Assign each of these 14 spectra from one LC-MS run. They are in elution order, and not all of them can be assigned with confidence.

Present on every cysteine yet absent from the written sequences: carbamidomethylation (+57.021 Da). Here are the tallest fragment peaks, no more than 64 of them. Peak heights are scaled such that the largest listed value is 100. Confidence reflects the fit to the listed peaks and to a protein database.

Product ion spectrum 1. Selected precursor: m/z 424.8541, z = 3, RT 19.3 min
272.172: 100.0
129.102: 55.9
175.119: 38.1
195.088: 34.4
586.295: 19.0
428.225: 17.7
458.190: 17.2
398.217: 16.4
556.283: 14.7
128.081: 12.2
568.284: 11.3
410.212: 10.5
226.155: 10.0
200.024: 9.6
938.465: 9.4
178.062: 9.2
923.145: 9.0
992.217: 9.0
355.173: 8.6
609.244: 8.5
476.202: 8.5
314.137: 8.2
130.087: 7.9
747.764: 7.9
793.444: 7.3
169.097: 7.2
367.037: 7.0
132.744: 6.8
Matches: {"GHHGSLGTSS(ph)PR": "90%", "GHHGSLGTS(ph)SPR": "10%"}
The doubt is over which residue is modified.
Modified residues: phosphorylation on S10; Organism: Mus musculus
Ion assignments (first sequence):
- y2, 272.172
- y1, 175.119
- b2, 195.088
- y6-H3PO4, 586.295
- y4-H3PO4, 428.225
- b5-H2O, 458.190
- y5-H2O, 609.244
- b5, 476.202
- b3-H2O, 314.137

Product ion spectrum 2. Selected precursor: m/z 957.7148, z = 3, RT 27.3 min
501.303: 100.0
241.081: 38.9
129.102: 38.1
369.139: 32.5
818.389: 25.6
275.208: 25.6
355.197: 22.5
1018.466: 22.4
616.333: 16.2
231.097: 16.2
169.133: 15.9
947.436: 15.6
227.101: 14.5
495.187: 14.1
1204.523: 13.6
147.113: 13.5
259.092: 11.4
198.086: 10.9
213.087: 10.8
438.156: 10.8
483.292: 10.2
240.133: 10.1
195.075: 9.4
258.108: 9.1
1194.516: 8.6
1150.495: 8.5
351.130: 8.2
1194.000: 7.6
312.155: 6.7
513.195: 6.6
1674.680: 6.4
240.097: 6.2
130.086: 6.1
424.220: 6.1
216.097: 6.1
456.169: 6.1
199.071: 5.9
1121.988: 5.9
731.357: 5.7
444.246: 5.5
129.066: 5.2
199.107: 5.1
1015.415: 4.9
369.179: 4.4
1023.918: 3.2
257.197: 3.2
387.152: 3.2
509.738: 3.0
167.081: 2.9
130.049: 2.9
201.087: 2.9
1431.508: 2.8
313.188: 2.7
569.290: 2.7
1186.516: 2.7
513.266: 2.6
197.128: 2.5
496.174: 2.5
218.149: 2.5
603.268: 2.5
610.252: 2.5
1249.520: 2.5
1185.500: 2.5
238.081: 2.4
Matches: {"EEQSGPVDEKGNDS(ph)DGEAESDDPEKK": "99%"}
Modified residues: phosphorylation on S14; Organism: Mus musculus
Ion assignments:
- y4, 501.303
- b2-H2O, 241.081
- y1-H2O, 129.102
- b3-H2O, 369.139
- y7, 818.389
- y2, 275.208
- PEK internal, 355.197
- y9, 1018.466
- y5, 616.333
- a2, 231.097
- PV-CO internal, 169.133
- y8, 947.436
- PE internal, 227.101
- y11, 1204.523
- y1, 147.113
- b2, 259.092
- QS-H2O internal, 198.086
- DP internal, 213.087
- y4-H2O, 483.292
- EQ internal, 258.108
- y22-H3PO4^2+, 1150.495
- y23-H3PO4^2+, 1194.000
- PVD internal, 312.155
- b5-H2O, 513.195
- y16-H3PO4, 1674.680
- EQ-H2O internal, 240.097
- y1-NH3, 130.086
- QS internal, 216.097
- b4-H2O, 456.169
- y21-H3PO4^2+, 1121.988
- y6, 731.357
- PE-CO internal, 199.107
- GPVD internal, 369.179
- y19-H3PO4^2+, 1023.918
- y2-H2O, 257.197
- b3, 387.152
- y9^2+, 509.738
- EA internal, 201.087
- PVDEK internal, 569.290
- y11-H2O, 1186.516
- PV internal, 197.128
- b6-H2O, 610.252

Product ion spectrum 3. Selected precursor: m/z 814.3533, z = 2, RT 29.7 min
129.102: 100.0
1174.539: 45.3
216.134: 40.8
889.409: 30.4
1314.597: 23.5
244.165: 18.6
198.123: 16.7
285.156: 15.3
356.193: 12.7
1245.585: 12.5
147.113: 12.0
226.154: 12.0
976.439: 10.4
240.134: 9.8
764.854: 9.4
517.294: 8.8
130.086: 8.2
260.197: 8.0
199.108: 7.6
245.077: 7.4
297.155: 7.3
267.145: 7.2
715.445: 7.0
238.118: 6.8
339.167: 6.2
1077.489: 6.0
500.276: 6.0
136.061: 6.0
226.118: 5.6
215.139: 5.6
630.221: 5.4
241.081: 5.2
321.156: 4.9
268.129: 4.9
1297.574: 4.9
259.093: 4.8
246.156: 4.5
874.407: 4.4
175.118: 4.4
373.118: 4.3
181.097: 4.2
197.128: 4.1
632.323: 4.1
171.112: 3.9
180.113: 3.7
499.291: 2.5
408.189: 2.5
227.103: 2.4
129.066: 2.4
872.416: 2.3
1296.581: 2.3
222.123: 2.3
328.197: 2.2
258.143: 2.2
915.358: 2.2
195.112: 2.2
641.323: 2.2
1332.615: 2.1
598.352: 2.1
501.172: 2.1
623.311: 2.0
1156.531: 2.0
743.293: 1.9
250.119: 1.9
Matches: {"SKS(ph)APTSPCDQELK": "85%", "S(ph)KSAPTSPCDQELK": "15%"}
The doubt is over which residue is modified.
Modified residues: phosphorylation on S3; Organism: Mus musculus
Ion assignments (first sequence):
- y1-H2O, 129.102
- y10, 1174.539
- b2, 216.134
- y7, 889.409
- y12-H3PO4, 1314.597
- b2-H2O, 198.123
- b3-H3PO4, 285.156
- b4-H3PO4, 356.193
- y11, 1245.585
- y1, 147.113
- y8, 976.439
- y4, 517.294
- y1-NH3, 130.086
- y2, 260.197
- b2-NH3, 199.108
- y9, 1077.489
- y4-NH3, 500.276
- PCDQE internal, 630.221
- PCD internal, 373.118
- y5, 632.323
- y4-H2O, 499.291
- b7-H3PO4, 641.323
- PCDQ internal, 501.172
- y10-H2O, 1156.531

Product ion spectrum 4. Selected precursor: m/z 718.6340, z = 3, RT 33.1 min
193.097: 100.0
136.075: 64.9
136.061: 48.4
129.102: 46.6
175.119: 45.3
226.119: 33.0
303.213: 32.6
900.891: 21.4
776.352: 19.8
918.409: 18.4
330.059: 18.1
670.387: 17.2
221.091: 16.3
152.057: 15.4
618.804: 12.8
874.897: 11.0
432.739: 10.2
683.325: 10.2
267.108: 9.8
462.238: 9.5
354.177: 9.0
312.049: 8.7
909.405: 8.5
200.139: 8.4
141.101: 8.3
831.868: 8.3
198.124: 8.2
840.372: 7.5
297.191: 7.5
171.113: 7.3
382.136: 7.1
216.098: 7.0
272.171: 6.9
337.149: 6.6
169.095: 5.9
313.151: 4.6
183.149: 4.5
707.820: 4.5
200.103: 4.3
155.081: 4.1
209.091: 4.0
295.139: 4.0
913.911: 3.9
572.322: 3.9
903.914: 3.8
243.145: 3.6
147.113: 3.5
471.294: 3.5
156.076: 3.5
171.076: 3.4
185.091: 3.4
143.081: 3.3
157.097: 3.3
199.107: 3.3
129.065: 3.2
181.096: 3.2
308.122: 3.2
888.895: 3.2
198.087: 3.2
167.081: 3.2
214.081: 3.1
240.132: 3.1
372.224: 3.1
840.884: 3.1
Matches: {"GYSS(ph)QDAEEQDREFEKR": "90%"}
Modified residues: phosphorylation on S4; Organism: Mus musculus
Ion assignments:
- a2, 193.097
- Y immonium, 136.075
- y1, 175.119
- y2, 303.213
- y12^2+, 776.352
- y15-H3PO4^2+, 918.409
- b2, 221.091
- y9^2+, 618.804
- y14-H3PO4^2+, 874.897
- y6^2+, 432.739
- y10^2+, 683.325
- y13-NH3^2+, 831.868
- y13^2+, 840.372
- b3, 308.122

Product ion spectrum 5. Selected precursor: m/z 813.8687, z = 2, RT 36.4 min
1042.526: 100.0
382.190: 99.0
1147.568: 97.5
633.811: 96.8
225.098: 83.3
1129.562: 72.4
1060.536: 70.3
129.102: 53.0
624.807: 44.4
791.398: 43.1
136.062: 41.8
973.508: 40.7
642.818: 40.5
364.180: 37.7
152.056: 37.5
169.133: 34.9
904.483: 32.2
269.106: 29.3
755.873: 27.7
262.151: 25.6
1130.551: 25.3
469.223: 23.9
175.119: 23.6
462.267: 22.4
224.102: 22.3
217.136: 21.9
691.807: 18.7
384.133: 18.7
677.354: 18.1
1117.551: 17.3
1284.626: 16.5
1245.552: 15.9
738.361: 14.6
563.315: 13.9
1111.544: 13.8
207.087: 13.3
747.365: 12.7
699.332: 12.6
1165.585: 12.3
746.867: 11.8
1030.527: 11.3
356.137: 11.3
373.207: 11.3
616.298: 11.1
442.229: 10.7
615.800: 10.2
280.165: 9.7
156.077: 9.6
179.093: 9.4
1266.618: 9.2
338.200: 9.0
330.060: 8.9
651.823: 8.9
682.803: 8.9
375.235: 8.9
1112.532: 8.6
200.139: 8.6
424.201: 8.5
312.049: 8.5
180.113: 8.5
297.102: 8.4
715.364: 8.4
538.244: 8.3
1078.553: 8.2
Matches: {"LMHSSS(ph)LNNTSISR": "90%", "LMHSS(ph)SLNNTSISR": "10%"}
The doubt is over which residue is modified.
Modified residues: phosphorylation on S6; Organism: Mus musculus
Ion assignments (first sequence):
- b3, 382.190
- y11-H3PO4, 1147.568
- HS internal, 225.098
- y10-H3PO4, 1060.536
- y7, 791.398
- y9-H3PO4, 973.508
- y12-H3PO4^2+, 642.818
- b3-H2O, 364.180
- y8, 904.483
- MH internal, 269.106
- y2, 262.151
- b4, 469.223
- y1, 175.119
- y4, 462.267
- a2, 217.136
- y12^2+, 691.807
- y6, 677.354
- y12-H3PO4, 1284.626
- y11, 1245.552
- b7-H3PO4, 738.361
- y5, 563.315
- HS-H2O internal, 207.087
- MHS internal, 356.137
- y12-H2O^2+, 682.803
- y3, 375.235
- b5-H2O, 538.244

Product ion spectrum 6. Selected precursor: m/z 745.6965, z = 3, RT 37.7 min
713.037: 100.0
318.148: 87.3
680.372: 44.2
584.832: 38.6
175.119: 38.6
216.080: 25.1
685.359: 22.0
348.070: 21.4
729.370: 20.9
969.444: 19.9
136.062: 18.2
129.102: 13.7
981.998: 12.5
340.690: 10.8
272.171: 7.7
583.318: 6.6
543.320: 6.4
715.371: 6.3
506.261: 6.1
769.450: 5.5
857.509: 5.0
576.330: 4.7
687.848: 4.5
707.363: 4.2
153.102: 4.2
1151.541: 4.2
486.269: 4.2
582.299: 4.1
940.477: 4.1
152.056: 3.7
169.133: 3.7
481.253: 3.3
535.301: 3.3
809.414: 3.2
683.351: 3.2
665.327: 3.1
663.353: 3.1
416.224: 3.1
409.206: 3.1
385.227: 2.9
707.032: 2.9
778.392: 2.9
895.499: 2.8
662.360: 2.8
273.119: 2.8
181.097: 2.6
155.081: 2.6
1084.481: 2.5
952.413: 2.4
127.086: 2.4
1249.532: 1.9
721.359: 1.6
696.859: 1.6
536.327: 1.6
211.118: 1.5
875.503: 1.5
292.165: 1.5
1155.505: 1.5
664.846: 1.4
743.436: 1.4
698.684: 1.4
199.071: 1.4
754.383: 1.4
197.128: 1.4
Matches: {"T(ph)PPRRPVPVADCEPPPVDR": "99%"}
Modified residues: phosphorylation on T1; Organism: Mus musculus
Ion assignments:
- p-H3PO4^3+, 713.037
- y6, 680.372
- b11-H3PO4^2+, 584.832
- y1, 175.119
- y18^3+, 685.359
- b13-H3PO4^2+, 729.370
- y8, 969.444
- b18-H3PO4^2+, 981.998
- y6^2+, 340.690
- y5, 583.318
- PPPVD internal, 506.261
- y4, 486.269
- PV-CO internal, 169.133
- y7, 809.414
- y6-NH3, 663.353
- PPVD internal, 409.206
- y6-H2O, 662.360
- y2-NH3, 273.119
- b2-H3PO4, 181.097
- y9, 1084.481
- y8-NH3, 952.413
- y5^2+, 292.165
- y10, 1155.505
- b12-H3PO4^2+, 664.846
- PV internal, 197.128

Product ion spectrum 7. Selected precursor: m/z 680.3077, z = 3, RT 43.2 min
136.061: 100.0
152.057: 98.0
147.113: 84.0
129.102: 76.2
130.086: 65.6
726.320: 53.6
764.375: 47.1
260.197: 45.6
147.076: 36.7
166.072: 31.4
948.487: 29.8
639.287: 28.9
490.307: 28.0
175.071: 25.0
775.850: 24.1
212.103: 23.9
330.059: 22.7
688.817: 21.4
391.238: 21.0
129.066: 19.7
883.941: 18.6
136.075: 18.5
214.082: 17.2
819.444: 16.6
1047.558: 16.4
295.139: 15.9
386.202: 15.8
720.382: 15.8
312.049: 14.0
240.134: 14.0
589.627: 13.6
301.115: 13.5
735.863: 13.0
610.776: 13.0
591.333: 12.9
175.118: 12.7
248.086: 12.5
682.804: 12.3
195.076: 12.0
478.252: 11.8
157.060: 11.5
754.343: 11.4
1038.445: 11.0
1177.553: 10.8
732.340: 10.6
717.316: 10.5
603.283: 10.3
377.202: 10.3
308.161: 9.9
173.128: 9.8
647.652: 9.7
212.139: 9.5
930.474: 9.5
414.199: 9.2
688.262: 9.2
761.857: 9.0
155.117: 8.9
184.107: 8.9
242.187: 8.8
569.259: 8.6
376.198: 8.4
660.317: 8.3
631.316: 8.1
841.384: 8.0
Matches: {"SSGS(ph)LGHRPSQEMDVMLK": "95%"}
Modified residues: phosphorylation on S4; Organism: Mus musculus
Ion assignments:
- y1, 147.113
- y1-H2O, 129.102
- y1-NH3, 130.086
- b14-H3PO4^2+, 726.320
- y13^2+, 764.375
- y2, 260.197
- a2, 147.076
- y4, 490.307
- b2, 175.071
- b15-H3PO4^2+, 775.850
- y3, 391.238
- y16-H3PO4^2+, 883.941
- b3-H2O, 214.082
- b4-H3PO4, 301.115
- y12^2+, 735.863
- HRPS internal, 478.252
- b2-H2O, 157.060
- y10, 1177.553
- b12-H3PO4^2+, 603.283
- p-H3PO4^3+, 647.652
- b5-H3PO4, 414.199
- PSQEMD internal, 688.262
- y2-H2O, 242.187

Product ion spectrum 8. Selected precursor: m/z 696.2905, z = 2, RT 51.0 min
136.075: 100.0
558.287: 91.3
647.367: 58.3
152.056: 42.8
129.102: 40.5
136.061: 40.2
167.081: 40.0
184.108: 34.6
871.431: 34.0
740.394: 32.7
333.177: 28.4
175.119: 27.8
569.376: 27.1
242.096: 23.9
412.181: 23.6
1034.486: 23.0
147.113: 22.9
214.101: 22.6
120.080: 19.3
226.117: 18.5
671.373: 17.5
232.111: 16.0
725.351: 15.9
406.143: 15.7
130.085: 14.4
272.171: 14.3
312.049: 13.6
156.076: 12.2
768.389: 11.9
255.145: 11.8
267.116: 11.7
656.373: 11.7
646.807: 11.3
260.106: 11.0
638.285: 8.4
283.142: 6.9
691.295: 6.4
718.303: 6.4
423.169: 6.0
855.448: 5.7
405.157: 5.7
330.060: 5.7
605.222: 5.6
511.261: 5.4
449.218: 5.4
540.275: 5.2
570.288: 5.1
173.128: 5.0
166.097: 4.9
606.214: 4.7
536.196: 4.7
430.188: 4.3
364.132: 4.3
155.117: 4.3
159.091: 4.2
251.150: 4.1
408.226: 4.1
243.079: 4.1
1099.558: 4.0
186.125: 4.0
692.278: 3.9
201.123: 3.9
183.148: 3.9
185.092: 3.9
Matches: {"QMYMS(ph)LPQGEK": "99%"}
Modified residues: phosphorylation on S5
Ion assignments:
- Y immonium, 136.075
- y5, 558.287
- y1-H2O, 129.102
- y8-H3PO4, 871.431
- y7-H3PO4, 740.394
- y3, 333.177
- b2-H2O, 242.096
- PQGE internal, 412.181
- y1, 147.113
- PQ internal, 226.117
- y6, 671.373
- a2, 232.111
- b3-NH3, 406.143
- y1-NH3, 130.085
- b2, 260.106
- PQG internal, 283.142
- b3, 423.169
- b3-H2O, 405.157
- y5-H2O, 540.275
- b4-H2O, 536.196
- b2-NH3, 243.079

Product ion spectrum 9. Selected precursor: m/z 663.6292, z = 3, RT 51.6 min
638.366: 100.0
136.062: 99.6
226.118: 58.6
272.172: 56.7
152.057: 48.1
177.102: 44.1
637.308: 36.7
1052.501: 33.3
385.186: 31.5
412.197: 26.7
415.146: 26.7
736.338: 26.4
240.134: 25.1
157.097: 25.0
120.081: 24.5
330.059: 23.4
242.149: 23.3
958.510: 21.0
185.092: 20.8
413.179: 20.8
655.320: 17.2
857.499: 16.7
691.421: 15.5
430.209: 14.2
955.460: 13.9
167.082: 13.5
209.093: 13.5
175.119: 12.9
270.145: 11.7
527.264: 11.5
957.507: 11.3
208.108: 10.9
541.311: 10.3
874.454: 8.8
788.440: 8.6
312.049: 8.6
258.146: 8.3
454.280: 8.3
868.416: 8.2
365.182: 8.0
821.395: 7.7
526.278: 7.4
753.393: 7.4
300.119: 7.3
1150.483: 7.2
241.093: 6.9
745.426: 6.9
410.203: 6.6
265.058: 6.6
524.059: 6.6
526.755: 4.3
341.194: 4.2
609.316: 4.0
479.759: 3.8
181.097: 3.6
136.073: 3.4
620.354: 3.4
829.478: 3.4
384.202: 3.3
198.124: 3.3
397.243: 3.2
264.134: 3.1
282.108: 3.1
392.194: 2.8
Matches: {"QPGFPQPSPSDDPSLS(ph)PR": "98%"}
Modified residues: phosphorylation on S16; Organism: Mus musculus
Ion assignments:
- y6-H3PO4, 638.366
- b2, 226.118
- y2, 272.172
- b6-H2O, 637.308
- y10-H3PO4, 1052.501
- b4-H2O, 412.197
- PSDD internal, 415.146
- y6, 736.338
- PS-CO internal, 157.097
- F immonium, 120.081
- PS internal, 185.092
- b4-NH3, 413.179
- b6, 655.320
- b4, 430.209
- y9-H3PO4, 955.460
- PS-H2O internal, 167.082
- b2-NH3, 209.093
- y1, 175.119
- b5, 527.264
- b2-H2O, 208.108
- y5-H3PO4, 541.311
- y4-H3PO4, 454.280
- y8-H3PO4, 868.416
- b8-H2O, 821.395
- y7-H3PO4, 753.393
- PSD internal, 300.119
- y10, 1150.483
- PQPS internal, 410.203
- S(ph)P internal, 265.058
- y10-H3PO4^2+, 526.755
- y3-H3PO4, 341.194
- a2, 198.124
- PSD-H2O internal, 282.108

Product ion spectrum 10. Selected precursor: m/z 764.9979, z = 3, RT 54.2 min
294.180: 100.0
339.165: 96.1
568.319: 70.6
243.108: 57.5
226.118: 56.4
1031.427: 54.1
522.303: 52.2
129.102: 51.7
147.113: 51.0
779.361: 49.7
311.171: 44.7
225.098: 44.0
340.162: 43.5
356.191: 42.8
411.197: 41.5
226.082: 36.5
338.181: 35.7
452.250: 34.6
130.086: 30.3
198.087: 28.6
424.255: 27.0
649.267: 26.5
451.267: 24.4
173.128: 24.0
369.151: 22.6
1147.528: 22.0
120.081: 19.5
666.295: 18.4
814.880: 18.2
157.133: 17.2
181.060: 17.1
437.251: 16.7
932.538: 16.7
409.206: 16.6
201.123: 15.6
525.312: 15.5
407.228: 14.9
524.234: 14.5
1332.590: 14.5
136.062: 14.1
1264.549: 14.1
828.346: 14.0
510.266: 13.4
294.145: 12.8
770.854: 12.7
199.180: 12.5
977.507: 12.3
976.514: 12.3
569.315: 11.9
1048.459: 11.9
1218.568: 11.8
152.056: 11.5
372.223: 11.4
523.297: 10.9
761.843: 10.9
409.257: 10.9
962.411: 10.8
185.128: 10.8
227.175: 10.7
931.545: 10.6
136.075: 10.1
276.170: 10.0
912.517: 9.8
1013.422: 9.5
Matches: {"QNLLAPQNAVS(ph)S(ph)EEKDDFK": "90%"}
Modified residues: phosphorylation on S11 and phosphorylation on S12; Organism: Mus musculus
Ion assignments:
- y2, 294.180
- b3-NH3, 339.165
- b2, 243.108
- PQ internal, 226.118
- b5-H2O, 522.303
- y1-H2O, 129.102
- y1, 147.113
- b2-H2O, 225.098
- PQN internal, 340.162
- b3, 356.191
- APQN internal, 411.197
- b2-NH3, 226.082
- b3-H2O, 338.181
- b4-NH3, 452.250
- y1-NH3, 130.086
- b4-H2O, 451.267
- F immonium, 120.081
- LA-CO internal, 157.133
- y3, 409.206
- y4, 524.234
- y14-H3PO4^2+, 828.346
- PQNAV internal, 510.266
- LL-CO internal, 199.180
- LA internal, 185.128
- LL internal, 227.175
- y2-H2O, 276.170

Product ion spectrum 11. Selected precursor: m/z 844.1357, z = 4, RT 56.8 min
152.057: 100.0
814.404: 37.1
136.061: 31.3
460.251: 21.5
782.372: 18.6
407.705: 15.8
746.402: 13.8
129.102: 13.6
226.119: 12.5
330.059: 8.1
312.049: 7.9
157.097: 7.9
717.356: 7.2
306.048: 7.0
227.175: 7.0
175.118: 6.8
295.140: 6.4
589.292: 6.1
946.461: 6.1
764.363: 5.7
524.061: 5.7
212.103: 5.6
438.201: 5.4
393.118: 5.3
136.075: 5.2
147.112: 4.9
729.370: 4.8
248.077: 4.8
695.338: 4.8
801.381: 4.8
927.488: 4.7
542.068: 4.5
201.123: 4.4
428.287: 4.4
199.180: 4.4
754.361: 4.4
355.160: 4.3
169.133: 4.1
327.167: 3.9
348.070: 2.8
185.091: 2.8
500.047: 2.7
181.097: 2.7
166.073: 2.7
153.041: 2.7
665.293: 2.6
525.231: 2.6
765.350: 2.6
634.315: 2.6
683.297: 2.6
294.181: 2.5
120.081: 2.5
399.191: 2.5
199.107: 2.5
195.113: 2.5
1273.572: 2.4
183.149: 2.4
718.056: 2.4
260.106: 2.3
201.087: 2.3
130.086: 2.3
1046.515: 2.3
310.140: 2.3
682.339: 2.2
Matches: {"SPPDQSAVPNT(ph)PPST(ph)PVKLEEDLPQEPTSR": "50%", "SPPDQSAVPNT(ph)PPS(ph)TPVKLEEDLPQEPTSR": "25%", "SPPDQSAVPNTPPS(ph)T(ph)PVKLEEDLPQEPTSR": "15%"}
The doubt is over which residue is modified.
Organism: Mus musculus
Ion assignments (first sequence):
- y7, 814.404
- y4, 460.251
- b8, 782.372
- y7^2+, 407.705
- a2, 157.097
- y6, 717.356
- y1, 175.118
- y5, 589.292
- b8-H2O, 764.363
- PPDQ internal, 438.201
- PNT(ph) internal, 393.118
- y8, 927.488
- PQE internal, 355.160
- b2, 185.091
- b7-H2O, 665.293
- b5, 525.231
- b8-NH3, 765.350
- b7, 683.297
- y7-NH3^2+, 399.191
- PPD internal, 310.140

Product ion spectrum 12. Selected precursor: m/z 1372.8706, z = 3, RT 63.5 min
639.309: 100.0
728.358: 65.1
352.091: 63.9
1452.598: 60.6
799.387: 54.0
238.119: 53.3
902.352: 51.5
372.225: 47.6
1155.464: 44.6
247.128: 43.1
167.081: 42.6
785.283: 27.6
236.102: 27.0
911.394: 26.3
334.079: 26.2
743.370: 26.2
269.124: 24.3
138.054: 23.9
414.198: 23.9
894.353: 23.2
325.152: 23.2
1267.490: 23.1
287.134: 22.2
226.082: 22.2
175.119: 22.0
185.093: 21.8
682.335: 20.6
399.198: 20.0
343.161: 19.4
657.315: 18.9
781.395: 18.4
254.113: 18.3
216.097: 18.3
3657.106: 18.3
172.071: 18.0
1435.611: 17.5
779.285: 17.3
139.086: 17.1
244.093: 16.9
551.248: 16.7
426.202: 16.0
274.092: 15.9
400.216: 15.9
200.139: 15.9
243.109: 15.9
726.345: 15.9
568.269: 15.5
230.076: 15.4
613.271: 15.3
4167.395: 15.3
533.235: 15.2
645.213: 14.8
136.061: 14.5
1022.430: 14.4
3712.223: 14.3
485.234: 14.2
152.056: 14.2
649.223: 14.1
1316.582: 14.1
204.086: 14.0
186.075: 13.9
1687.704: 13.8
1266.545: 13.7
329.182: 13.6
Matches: {"AASGITNQMSIDELS(ph)PCEEEAPSS(ph)PAEDEHNQNGNLD": "30%", "AASGITNQMS(ph)IDELSPCEEEAPSS(ph)PAEDEHNQNGNLD": "15%", "AASGITNQMSIDELS(ph)PCEEEAPS(ph)SPAEDEHNQNGNLD": "5%"}
The doubt is over which residue is modified.
Ion assignments (first sequence):
- PSS(ph) internal, 352.091
- y13, 1452.598
- a5, 372.225
- y10, 1155.464
- y2, 247.128
- y8, 911.394
- PSS(ph)-H2O internal, 334.079
- b8, 743.370
- b4-H2O, 269.124
- y11-NH3, 1267.490
- b4, 287.134
- NGNL internal, 399.198
- y3-H2O, 343.161
- ASG internal, 216.097
- b5, 400.216
- b8-NH3, 726.345
- PCEEE internal, 645.213
- y9-H2O, 1022.430
- PSS(ph)PAE internal, 649.223
- ITN internal, 329.182

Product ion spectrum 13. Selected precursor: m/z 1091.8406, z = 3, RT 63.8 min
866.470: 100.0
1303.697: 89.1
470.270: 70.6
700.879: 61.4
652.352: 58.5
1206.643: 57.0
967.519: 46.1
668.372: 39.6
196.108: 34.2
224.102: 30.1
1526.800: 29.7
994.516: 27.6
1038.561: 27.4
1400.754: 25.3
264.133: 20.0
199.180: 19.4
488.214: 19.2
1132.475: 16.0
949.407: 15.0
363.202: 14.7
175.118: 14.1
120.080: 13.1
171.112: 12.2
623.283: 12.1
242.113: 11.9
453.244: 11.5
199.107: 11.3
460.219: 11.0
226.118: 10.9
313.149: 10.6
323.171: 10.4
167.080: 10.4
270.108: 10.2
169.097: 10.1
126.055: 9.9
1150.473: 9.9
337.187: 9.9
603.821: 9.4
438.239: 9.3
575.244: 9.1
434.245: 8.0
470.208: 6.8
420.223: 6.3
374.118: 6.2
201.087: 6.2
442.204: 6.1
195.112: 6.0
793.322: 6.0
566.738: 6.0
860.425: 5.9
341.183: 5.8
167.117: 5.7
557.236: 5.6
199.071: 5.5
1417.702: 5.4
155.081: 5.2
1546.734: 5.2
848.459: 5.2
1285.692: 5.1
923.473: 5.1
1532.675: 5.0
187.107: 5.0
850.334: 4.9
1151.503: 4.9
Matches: {"SPGAFDMSGVGGSLAESVGS(ph)PPPAATPTPTPPTR": "75%", "SPGAFDMSGVGGS(ph)LAESVGSPPPAATPTPTPPTR": "10%", "SPGAFDMSGVGGSLAES(ph)VGSPPPAATPTPTPPTR": "10%"}
The doubt is over which residue is modified.
Organism: Mus musculus
Ion assignments (first sequence):
- y8, 866.470
- y13, 1303.697
- y4, 470.270
- y14^2+, 700.879
- y13^2+, 652.352
- y12, 1206.643
- y9, 967.519
- y6, 668.372
- b3-H2O, 224.102
- y16-H3PO4, 1526.800
- y10, 1038.561
- y14, 1400.754
- PGAFD internal, 488.214
- b13-H2O, 1132.475
- b10, 949.407
- PPPA internal, 363.202
- y1, 175.118
- F immonium, 120.080
- TP-CO internal, 171.112
- b3, 242.113
- y4-NH3, 453.244
- TP internal, 199.107
- b5, 460.219
- PGA internal, 226.118
- b4, 313.149
- b2-H2O, 167.080
- PA internal, 169.097
- b13, 1150.473
- PPAA internal, 337.187
- y12^2+, 603.821
- b6, 575.244
- AE internal, 201.087
- b5-H2O, 442.204
- PP internal, 195.112
- b8, 793.322
- PAAT internal, 341.183
- PP-CO internal, 167.117
- b6-H2O, 557.236
- PG internal, 155.081
- y8-H2O, 848.459
- y13-H2O, 1285.692
- b17-H2O, 1532.675
- SV internal, 187.107
- b9, 850.334

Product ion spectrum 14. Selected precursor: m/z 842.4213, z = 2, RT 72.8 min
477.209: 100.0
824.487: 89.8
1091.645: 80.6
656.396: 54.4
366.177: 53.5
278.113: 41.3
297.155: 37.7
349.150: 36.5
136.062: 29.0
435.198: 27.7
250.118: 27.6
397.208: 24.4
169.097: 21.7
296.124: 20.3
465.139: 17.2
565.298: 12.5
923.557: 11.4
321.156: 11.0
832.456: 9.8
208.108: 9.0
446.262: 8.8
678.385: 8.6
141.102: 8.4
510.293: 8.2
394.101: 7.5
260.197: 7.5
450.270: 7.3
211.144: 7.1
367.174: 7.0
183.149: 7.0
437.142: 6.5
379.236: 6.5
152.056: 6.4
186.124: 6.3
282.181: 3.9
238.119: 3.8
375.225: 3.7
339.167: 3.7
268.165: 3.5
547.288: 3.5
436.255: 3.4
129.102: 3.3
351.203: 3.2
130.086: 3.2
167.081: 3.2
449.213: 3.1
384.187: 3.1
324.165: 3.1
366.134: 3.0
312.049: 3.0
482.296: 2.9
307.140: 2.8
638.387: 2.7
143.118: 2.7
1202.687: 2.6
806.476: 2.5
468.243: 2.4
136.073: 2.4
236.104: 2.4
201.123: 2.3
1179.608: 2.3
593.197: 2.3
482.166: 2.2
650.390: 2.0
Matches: {"(ac)-SS(ph)PAQPAVPAPLADLK": "60%", "(ac)-S(ph)SPAQPAVPAPLADLK": "35%"}
The doubt is over which residue is modified.
Organism: Mus musculus
Ion assignments (first sequence):
- y8, 824.487
- y11, 1091.645
- y6, 656.396
- PAQ internal, 297.155
- PLAD internal, 397.208
- b3-H3PO4, 296.124
- b4, 465.139
- PAPLAD internal, 565.298
- y9, 923.557
- y4, 446.262
- PLADL internal, 510.293
- b3, 394.101
- y2, 260.197
- PAPLA internal, 450.270
- a4, 437.142
- PAPL internal, 379.236
- APL internal, 282.181
- y3, 375.225
- PAV internal, 268.165
- PAVPA internal, 436.255
- y1-H2O, 129.102
- y1-NH3, 130.086
- y6-H2O, 638.387
- y12-NH3, 1202.687
- y8-H2O, 806.476
- b5, 593.197

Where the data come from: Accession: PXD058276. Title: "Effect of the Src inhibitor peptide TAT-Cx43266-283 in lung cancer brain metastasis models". The sample under study is from Mus musculus. The study tests whether the Src inhibitor peptide TAT-Cx43266-283 acts against lung cancer brain metastasis, using cancer stem cells from the murine LLC lung cancer line in vitro and as intracranial implants in immunocompetent mice. Phosphoproteomics of cells or brain tumour tissue was used to find signalling pathways changed by the peptide. Sample conditions: extract: phosphopeptides (titanium dioxide enrichment). For digestion, trypsin was used. Acquired on Q Exactive.